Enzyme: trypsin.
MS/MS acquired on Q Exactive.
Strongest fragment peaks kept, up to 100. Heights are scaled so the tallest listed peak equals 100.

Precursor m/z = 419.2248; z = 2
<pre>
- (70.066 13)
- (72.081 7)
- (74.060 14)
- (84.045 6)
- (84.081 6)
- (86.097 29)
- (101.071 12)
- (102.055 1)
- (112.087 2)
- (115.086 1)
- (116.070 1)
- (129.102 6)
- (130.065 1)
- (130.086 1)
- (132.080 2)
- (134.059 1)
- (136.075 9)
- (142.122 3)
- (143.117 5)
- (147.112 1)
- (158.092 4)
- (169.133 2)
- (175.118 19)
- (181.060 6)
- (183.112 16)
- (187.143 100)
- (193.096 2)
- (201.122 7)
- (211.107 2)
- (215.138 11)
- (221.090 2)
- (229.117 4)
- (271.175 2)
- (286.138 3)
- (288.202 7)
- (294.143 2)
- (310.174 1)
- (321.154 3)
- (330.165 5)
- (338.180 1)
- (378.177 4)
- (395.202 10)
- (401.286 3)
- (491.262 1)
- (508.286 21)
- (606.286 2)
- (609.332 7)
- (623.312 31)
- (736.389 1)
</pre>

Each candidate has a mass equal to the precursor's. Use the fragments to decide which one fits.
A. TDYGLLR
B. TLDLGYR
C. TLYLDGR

TLDLGYR (B). Matched ions (b and y): 4 for A, 8 for B and 4 for C.

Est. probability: 0.99
Fragment annotation:
a2: 187.143
y5: 623.312
Imm-L/I: 86.097
y4: 508.286
y1: 175.118
a1: 74.060
b2: 215.138
y3: 395.202
Imm-Y: 136.075
int(LD-CO): 201.122
b3: 330.165
y3-NH3: 378.177
int(LD): 229.117
y1-NH3: 158.092
y2-NH3: 321.154
int(DLG): 286.138
int(GY-CO): 193.096
int(GY): 221.090
Imm-R-NH3: 112.087
y5-NH3: 606.286
y2: 338.180
y6: 736.389
y4-NH3: 491.262